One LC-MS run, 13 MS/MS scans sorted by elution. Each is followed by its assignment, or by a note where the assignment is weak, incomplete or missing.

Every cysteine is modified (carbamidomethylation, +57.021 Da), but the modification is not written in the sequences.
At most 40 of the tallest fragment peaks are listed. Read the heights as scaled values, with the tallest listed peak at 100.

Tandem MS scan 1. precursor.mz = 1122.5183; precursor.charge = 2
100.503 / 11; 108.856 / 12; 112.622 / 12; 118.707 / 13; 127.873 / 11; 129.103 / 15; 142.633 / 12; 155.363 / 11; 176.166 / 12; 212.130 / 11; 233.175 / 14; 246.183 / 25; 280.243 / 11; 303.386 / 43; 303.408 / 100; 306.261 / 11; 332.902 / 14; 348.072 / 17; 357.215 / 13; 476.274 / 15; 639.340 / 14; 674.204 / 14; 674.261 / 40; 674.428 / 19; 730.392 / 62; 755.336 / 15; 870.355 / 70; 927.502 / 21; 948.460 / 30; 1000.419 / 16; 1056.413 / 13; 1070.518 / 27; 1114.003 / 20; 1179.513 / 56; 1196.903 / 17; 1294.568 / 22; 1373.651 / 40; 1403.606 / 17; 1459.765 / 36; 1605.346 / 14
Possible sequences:
1. MSGHGREN(+0.98)GEYALSNYTEVK selected as M+1 0.90
Share of listed intensity explained: 25% | Bond coverage: 7 of 19 | Neutral mass: 2243.022 Da (M+1 peak)
Peaks accounted for: 870.355 = b8; 1373.651 = y12; 246.183 = y2; 1403.606 = b13; 476.274 = y4; 129.103 = y1-H2O; 755.336 = b7; 639.340 = y5; 1056.413 = b10; 357.215 = y3-H2O

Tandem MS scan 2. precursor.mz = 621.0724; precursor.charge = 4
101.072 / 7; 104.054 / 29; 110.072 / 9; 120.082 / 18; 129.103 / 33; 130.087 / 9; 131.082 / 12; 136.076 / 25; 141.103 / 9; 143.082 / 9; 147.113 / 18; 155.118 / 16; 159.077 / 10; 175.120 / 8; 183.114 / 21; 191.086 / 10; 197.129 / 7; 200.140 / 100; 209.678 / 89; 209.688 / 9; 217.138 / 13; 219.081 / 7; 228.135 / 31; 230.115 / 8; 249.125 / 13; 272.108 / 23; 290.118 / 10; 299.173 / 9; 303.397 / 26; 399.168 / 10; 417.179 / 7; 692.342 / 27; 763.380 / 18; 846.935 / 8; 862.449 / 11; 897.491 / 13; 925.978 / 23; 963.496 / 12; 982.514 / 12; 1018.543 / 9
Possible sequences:
1. NIASMLGTSESDKKQTESELLAK selected as M+1 0.90
Share of listed intensity explained: 44% | Bond coverage: 7 of 22 | Neutral mass: 2480.260 Da (M+1 peak)
Peaks accounted for: 200.140 = a2; 129.103 = y1-H2O; 228.135 = b2; 104.054 = imm. M; 272.108 = ASM-H2O internal; 925.978 = y17^2; 147.113 = y1; 982.514 = y18^2; 290.118 = ASM internal; 130.087 = y1-NH3; 299.173 = b3; 1018.543 = y9; 846.935 = y15^2; 101.072 = imm. Q

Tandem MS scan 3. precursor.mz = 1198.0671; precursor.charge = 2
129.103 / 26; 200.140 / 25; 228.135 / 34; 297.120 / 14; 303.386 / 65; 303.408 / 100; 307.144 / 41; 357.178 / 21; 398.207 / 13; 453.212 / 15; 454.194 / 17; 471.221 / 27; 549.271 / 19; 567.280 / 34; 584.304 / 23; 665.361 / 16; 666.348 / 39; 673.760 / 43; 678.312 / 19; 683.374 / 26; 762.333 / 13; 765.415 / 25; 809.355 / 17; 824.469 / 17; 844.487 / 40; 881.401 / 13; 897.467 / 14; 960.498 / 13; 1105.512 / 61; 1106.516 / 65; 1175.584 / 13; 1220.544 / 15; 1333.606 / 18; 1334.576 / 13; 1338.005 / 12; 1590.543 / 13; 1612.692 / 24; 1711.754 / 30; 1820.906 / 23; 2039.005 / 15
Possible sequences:
1. NLGADLVVDYNN(+0.98)PQAMEELCK selected as M+1 0.80
2. NLGADLVVDYN(+0.98)NPQAMEELCK selected as M+1 0.10
Neutral mass: 2394.120 Da (M+1 peak)
Peaks accounted for under the best match: 1106.516 = y9 M+1; 1105.512 = y9; 307.144 = y2; 666.348 = b7-NH3; 567.280 = b6-NH3; 228.135 = b2; 471.221 = b5; 129.103 = y1-H2O; 683.374 = b7; 200.140 = a2; 765.415 = b8-NH3; 584.304 = b6; 357.178 = LGAD internal; 678.312 = y5; 549.271 = y4; 454.194 = b5-NH3; 809.355 = y6; 665.361 = b7-H2O; 453.212 = b5-H2O; 897.467 = b9; 1334.576 = y11

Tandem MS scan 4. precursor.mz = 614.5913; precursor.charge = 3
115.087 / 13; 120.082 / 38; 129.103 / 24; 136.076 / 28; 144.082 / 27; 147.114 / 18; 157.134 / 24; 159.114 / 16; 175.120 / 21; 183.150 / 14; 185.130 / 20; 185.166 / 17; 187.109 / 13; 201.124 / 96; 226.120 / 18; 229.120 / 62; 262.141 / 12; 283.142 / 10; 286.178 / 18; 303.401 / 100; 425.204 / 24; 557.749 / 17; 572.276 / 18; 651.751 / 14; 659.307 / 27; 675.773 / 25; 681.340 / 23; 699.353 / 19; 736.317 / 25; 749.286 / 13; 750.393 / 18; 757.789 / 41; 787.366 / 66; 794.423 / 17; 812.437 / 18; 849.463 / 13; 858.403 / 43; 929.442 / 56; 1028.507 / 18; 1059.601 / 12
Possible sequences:
1. DLVPDMNNFYEQYR plus a calcium ion in place of two protons (+37.947 Da), site not determined 0.30
2. anything else 0.70
Neutral mass: 1840.752 Da
Peaks accounted for: 201.124 = a2; 229.120 = b2; 757.789 = y11^2; 120.082 = imm. F; 136.076 = imm. Y; 175.120 = y1; 749.286 = y11-NH3^2

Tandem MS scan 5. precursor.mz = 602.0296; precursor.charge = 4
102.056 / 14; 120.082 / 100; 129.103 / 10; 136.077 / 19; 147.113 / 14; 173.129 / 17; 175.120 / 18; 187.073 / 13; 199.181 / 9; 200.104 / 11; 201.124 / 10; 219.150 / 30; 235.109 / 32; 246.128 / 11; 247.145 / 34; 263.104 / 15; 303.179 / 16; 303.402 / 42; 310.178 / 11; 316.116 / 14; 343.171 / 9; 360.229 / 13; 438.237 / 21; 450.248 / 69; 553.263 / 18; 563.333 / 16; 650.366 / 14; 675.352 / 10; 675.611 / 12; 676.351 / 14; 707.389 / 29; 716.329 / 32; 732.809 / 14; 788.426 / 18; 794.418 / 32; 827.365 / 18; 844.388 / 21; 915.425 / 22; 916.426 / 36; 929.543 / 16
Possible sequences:
1. DFVLHTAVNDGQEFSGSIFQR and a calcium ion in place of two protons (+37.947 Da), position not fixed by the fragments 0.40
2. anything else 0.60
Neutral mass: 2404.089 Da
Peaks accounted for: 120.082 = imm. F; 450.248 = y3; 247.145 = FV internal; 794.418 = y7; 235.109 = a2; 219.150 = FV-CO internal; 707.389 = y6; 175.120 = y1; 173.129 = SI-CO internal; 303.179 = y2; 563.333 = y4; 263.104 = b2; 732.809 = b13^2; 102.056 = imm. E; 650.366 = y5; 360.229 = FVL internal; 201.124 = SI internal

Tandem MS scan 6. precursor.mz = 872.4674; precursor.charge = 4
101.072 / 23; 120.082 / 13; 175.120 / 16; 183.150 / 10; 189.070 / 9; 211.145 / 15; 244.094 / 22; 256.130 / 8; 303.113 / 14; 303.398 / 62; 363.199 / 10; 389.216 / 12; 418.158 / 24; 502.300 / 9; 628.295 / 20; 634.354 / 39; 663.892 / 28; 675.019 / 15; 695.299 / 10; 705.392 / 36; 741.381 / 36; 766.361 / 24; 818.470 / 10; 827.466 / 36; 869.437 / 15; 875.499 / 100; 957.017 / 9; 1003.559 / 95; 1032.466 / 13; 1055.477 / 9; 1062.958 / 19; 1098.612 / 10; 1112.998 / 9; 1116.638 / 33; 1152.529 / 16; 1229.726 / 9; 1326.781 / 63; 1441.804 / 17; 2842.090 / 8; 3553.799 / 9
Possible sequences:
1. GMNVM(+15.99)LQSENGILGLGPFPTKDKVDPDLINAGK selected as M+2 0.35
2. GMNVM(+15.99)LQSEN(+0.98)GILGLGPFPTKDKVDPDLINAGK selected as M+1 0.20
3. anything else 0.45
The 1 Da shift has two readings: isotope or deamidation.
Neutral mass: 3485.840 Da (M+2 peak)
Peaks accounted for under the best match: 827.466 = y8; 101.072 = imm. Q; 303.113 = b3; 120.082 = imm. F; 389.216 = y4; 502.300 = y5; 189.070 = b2

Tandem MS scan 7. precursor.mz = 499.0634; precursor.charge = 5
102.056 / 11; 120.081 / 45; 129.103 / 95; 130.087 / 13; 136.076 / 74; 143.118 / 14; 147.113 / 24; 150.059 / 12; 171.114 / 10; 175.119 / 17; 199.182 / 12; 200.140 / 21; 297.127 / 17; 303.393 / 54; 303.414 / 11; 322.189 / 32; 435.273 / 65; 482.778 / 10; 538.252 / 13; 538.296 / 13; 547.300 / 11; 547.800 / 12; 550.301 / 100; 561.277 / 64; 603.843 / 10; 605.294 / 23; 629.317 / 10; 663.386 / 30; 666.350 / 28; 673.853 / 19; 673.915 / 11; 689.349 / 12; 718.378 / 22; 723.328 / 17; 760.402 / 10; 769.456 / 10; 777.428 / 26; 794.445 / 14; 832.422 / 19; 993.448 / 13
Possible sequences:
1. KPEACHLLGDYLEGIKKDFEK selected as M+1 0.90
Share of listed intensity explained: 48% | Bond coverage: 9 of 20 | Neutral mass: 2490.281 Da (M+1 peak)
Peaks accounted for: 129.103 = y1-H2O; 136.076 = imm. Y; 561.277 = b10^2; 120.081 = imm. F; 322.189 = y8^3; 666.350 = y5; 147.113 = y1; 723.328 = b6; 794.445 = y6; 538.296 = y9-H2O^2; 538.252 = y4; 130.087 = y1-NH3; 547.800 = y9^2 M+1; 102.056 = imm. E; 547.300 = y9^2; 603.843 = y10^2; 482.778 = y8^2

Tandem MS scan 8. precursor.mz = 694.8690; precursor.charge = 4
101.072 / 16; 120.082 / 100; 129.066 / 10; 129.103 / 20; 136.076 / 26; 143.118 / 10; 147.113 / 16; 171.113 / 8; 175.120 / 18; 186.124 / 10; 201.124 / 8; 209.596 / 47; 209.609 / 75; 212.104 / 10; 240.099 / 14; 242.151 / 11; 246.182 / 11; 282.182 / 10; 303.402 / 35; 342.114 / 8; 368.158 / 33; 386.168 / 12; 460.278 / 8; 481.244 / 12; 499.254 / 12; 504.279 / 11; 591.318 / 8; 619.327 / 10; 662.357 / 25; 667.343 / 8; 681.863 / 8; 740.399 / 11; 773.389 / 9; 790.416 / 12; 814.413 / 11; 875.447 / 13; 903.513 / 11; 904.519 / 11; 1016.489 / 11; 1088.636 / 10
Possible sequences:
1. EQQILQFFVQRPNENLQAMDVVK selected as M+2 0.85
2. anything else 0.15
Share of listed intensity explained: 48% | Bond coverage: 9 of 22 | Neutral mass: 2775.447 Da (M+2 peak)
Peaks accounted for: 120.082 = imm. F; 368.158 = b3-H2O; 662.357 = y6; 129.103 = y1-H2O; 101.072 = imm. Q; 147.113 = y1; 240.099 = b2-H2O; 790.416 = y7; 499.254 = b4; 386.168 = b3; 481.244 = b4-H2O; 242.151 = QI internal; 246.182 = y2; 740.399 = b6; 212.104 = PN internal; 773.389 = y7-NH3; 591.318 = y5; 460.278 = y4

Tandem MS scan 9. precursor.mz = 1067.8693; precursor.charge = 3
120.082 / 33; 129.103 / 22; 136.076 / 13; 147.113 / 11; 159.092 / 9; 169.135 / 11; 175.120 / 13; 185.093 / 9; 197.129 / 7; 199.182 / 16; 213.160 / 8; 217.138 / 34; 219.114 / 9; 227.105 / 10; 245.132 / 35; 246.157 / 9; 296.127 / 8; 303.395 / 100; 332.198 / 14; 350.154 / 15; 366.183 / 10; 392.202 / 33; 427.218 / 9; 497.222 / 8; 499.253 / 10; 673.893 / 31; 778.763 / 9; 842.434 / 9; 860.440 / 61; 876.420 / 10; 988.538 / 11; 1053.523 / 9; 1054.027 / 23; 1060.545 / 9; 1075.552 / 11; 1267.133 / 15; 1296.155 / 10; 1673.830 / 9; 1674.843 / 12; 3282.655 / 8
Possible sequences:
1. IMFAFGPSLEPFSTPECVISKPPKEMMK selected as M+3 0.90
Share of listed intensity explained: 52% | Bond coverage: 8 of 27 | Neutral mass: 3200.586 Da (M+3 peak)
Peaks accounted for: 860.440 = y7; 245.132 = b2; 217.138 = a2; 120.082 = imm. F; 392.202 = b3; 1054.027 = y18^2 M+1; 129.103 = y1-H2O; 350.154 = MFA internal; 1267.133 = b23^2; 1674.843 = y14 M+1; 988.538 = y8; 147.113 = y1; 366.183 = FAF internal; 1053.523 = y18^2; 842.434 = y7-H2O; 1673.830 = y14; 427.218 = PSLE internal; 497.222 = MFAF internal

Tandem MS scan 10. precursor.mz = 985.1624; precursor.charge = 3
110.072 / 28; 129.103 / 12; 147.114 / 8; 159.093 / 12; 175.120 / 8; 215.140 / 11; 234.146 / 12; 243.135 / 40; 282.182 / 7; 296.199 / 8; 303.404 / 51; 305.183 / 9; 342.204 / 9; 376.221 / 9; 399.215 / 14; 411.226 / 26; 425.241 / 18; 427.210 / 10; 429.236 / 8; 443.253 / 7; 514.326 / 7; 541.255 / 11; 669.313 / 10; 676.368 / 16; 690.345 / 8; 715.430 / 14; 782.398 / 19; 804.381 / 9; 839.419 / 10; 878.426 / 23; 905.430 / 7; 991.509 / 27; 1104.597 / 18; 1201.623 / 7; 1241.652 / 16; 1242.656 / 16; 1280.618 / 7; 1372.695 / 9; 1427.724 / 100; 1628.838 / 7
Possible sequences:
1. FAAHNQLGPMNVLWMHLISTGQEAASK selected as M+2 0.80
2. FAAHNQLGPMN(+0.98)VLWMHLISTGQEAASK selected as M+1 0.20
The 1 Da shift has two readings: isotope or deamidation.
Neutral mass: 2952.465 Da (M+2 peak)
Peaks accounted for under the best match: 110.072 = imm. H; 991.509 = y10; 878.426 = y9; 782.398 = b7; 1104.597 = y11; 1242.656 = y12 M+1; 1241.652 = y12; 399.215 = a4; 234.146 = y2; 129.103 = y1-H2O; 159.093 = imm. W; 541.255 = b5; 669.313 = b6; 427.210 = b4; 839.419 = b8; 376.221 = y4; 305.183 = y3; 1372.695 = y13; 147.114 = y1; 690.345 = y7; 1280.618 = b12

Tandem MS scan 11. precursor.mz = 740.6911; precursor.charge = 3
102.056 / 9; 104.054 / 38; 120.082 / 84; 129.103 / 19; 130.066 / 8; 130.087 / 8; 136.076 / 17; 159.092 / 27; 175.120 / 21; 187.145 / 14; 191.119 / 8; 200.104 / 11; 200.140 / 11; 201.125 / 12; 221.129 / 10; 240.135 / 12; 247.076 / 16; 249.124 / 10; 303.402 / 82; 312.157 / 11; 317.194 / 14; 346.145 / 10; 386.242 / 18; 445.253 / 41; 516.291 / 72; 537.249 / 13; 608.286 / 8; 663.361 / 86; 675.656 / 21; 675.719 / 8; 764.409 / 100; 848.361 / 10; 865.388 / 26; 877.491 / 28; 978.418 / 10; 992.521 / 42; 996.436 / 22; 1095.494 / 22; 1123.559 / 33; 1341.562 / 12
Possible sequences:
1. FGFGQAQEMVMDLTFAQAAR selected as M+2 0.99
Share of listed intensity explained: 73% | Bond coverage: 13 of 19 | Neutral mass: 2219.051 Da (M+2 peak)
Peaks accounted for: 764.409 = y7; 663.361 = y6; 120.082 = imm. F; 516.291 = y5; 992.521 = y9; 445.253 = y4; 104.054 = imm. M; 1123.559 = y10; 877.491 = y8; 865.388 = b8; 996.436 = b9; 1095.494 = b10; 175.120 = y1; 247.076 = MD internal; 317.194 = y3; 537.249 = b5; 1341.562 = b12; 200.104 = QA internal; 221.129 = TF-CO internal; 848.361 = b8-NH3; 346.145 = VMD internal; 978.418 = b9-H2O; 249.124 = TF internal; 102.056 = imm. E; 608.286 = b6

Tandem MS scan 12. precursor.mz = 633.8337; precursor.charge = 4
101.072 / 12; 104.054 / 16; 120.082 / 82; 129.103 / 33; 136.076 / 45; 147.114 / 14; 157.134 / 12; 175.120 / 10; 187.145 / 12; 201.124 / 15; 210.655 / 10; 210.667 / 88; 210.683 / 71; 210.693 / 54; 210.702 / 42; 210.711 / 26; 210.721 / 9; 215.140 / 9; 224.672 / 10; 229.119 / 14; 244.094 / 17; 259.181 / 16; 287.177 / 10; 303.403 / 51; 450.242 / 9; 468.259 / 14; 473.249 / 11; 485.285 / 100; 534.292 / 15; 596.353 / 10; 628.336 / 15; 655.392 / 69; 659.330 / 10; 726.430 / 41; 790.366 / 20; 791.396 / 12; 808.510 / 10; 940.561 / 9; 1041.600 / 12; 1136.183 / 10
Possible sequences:
1. ASLDQLYFMSSFVTTLAGIPNVR selected as M+2 0.90
Share of listed intensity explained: 48% | Bond coverage: 8 of 22 | Neutral mass: 2531.306 Da (M+2 peak)
Peaks accounted for: 485.285 = y4; 120.082 = imm. F; 655.392 = y6; 136.076 = imm. Y; 726.430 = y7; 244.094 = DQ internal; 104.054 = imm. M; 628.336 = b6; 201.124 = SL internal; 229.119 = LD internal; 468.259 = y4-NH3; 791.396 = b7; 187.145 = TL-CO internal; 101.072 = imm. Q; 1041.600 = y10; 175.120 = y1; 940.561 = y9; 215.140 = TL internal

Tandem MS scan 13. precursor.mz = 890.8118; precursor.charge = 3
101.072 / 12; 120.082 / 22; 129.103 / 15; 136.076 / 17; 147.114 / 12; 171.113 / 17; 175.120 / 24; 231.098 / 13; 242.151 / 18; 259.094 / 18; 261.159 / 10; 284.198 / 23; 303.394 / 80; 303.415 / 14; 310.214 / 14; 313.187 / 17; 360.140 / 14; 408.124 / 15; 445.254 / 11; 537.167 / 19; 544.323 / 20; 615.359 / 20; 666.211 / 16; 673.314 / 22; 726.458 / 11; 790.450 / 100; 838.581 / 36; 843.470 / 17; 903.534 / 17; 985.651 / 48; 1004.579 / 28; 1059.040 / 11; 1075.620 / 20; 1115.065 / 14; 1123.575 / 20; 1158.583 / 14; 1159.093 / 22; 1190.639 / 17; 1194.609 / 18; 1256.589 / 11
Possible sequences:
1. IGIAAQMVGLAQGTFDATIPYLLER + a sodium ion in place of a proton (+21.982 Da) (site open) 0.40
2. anything else 0.60
Neutral mass: 2669.414 Da
Peaks accounted for: 790.450 = y6; 1004.579 = y8; 175.120 = y1; 284.198 = b3; 1159.093 = y21^2 M+1; 120.082 = imm. F; 1075.620 = y9; 242.151 = GIA internal; 1194.609 = y10-H2O; 171.113 = b2; 903.534 = y7; 136.076 = imm. Y; 313.187 = LAQ internal; 1158.583 = y21^2; 101.072 = imm. Q; 1059.040 = y19^2

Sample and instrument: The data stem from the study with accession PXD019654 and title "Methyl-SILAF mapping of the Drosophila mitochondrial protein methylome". Taxon: Drosophila melanogaster. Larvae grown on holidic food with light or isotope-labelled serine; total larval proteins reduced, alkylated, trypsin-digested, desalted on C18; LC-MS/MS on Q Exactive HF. Enzyme used for proteolysis: trypsin. Peptides were fragmented with HCD.